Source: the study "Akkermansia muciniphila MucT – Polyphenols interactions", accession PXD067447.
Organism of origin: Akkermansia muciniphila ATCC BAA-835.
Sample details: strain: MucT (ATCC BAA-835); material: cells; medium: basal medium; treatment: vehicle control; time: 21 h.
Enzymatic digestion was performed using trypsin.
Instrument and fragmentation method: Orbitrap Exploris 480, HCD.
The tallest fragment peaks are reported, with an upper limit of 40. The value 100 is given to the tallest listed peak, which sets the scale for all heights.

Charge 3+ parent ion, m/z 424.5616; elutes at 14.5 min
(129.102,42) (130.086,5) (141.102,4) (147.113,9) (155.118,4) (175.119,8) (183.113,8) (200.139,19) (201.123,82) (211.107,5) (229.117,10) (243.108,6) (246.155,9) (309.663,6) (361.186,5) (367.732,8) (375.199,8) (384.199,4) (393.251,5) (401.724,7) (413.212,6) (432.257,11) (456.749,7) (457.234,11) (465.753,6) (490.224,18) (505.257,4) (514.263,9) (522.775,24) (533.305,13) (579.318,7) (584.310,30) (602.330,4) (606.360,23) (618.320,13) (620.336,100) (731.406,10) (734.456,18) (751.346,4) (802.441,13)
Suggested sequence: NLNQALKDEAR
Conf.: firm, 99%
Next best: none close
PTMs: none | Theoretical neutral mass: 1270.6630 Da | Precursor mass error: +0.0 ppm | Share of listed intensity explained: 29% | Bonds covered: 10 of 10 | Source protein: DNA polymerase III delta' subunit (Amuc_0612, B2UPH2) | Residues: 203-213 | Protein's organism: Akkermansia muciniphila | Neutral mass: 1270.663 Da | Order not fixed by the main ion series: none
Interpreted peaks: 175.119 -> y1, 200.139 -> a2, 211.107 -> b2-NH3, 246.155 -> y2, 309.663 -> y5²⁺, 375.199 -> y3, 401.724 -> y7²⁺, 456.749 -> y8-H2O²⁺, 465.753 -> y8²⁺, 490.224 -> y4, 514.263 -> y9-NH3²⁺, 522.775 -> y9²⁺, 579.318 -> y10²⁺, 618.320 -> y5, 731.406 -> y6, 802.441 -> y7